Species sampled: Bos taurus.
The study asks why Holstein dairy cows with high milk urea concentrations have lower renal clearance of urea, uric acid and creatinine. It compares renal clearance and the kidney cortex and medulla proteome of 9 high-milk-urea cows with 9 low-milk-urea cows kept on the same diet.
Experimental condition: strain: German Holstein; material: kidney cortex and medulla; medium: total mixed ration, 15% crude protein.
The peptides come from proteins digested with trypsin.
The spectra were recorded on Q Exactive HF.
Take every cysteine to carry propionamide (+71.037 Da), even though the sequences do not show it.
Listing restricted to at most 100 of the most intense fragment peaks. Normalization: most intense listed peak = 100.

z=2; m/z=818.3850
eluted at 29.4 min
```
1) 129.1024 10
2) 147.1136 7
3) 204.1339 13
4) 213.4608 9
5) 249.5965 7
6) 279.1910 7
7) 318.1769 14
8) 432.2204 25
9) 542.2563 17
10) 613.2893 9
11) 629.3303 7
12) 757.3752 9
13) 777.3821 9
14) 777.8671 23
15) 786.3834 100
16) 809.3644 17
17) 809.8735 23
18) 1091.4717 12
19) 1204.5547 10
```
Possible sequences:
1. [Formyl]-RDEIATM[Oxidation]ETINNGK (80%)
Precursor neutral mass: 1634.755 Da
Assignments: 147.1136 -> y1, 204.1339 -> y2, 318.1769 -> y3, 432.2204 -> y4, 542.2563 -> b4, 613.2893 -> b5, 1091.4717 -> b9, 1204.5547 -> b10, 129.1024 -> y1-H2O, 629.3303 -> y6-NH3, 757.3752 -> y7-H2O, 786.3834 -> p-CH4SO^2, 809.8735 -> p-NH3^2